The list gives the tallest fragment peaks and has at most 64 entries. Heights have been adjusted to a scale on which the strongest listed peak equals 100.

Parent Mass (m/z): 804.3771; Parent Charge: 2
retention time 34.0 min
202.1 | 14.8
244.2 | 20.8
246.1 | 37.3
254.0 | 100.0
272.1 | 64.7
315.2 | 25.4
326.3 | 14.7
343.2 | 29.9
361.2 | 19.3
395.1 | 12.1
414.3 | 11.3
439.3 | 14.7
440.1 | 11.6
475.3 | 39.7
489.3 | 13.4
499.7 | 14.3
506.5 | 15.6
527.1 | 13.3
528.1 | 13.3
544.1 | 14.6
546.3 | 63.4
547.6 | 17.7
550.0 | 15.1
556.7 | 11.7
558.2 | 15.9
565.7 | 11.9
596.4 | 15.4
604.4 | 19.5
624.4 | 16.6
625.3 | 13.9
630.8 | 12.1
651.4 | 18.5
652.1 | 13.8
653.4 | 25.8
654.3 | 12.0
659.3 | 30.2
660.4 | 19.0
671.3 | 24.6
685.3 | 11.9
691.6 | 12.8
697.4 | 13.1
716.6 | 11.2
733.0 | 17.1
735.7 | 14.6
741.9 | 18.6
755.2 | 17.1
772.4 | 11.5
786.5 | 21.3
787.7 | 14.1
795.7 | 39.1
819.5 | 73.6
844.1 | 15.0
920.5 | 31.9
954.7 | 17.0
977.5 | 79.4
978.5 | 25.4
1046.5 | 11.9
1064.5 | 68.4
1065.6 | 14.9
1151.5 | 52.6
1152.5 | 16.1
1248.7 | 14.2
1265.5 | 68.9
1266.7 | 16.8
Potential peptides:
1) ASLANSSGTC(cam)LANDAR, firm, 99%
Calculated monoisotopic mass: 1606.7369 Da
Precursor mass error: +1.7 ppm
Matched intensity: 57%
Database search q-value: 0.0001
Peaks accounted for: [(244.2, "a3"), (246.1, "y2"), (272.1, "b3"), (315.2, "a4"), (343.2, "b4"), (361.2, "y3"), (439.3, "b5-H2O"), (475.3, "y4"), (489.3, "y9++"), (544.1, "b6"), (546.3, "y5"), (659.3, "y6"), (671.3, "b8-NH3"), (772.4, "b9-NH3"), (795.7, "prec-H2O++"), (819.5, "y7"), (920.5, "y8"), (977.5, "y9"), (978.5, "y9 isotope"), (1064.5, "y10"), (1065.6, "y10 isotope"), (1151.5, "y11"), (1152.5, "y11 isotope"), (1265.5, "y12"), (1266.7, "y12 isotope")]

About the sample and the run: Organism(s): Methylorubrum extorquens PA1. The sample: strain: PA1; material: bacterial cells. The digesting enzyme was trypsin. These are HCD spectra acquired on Orbitrap Fusion. The fragment scans are low resolution (about ±0.5 m/z).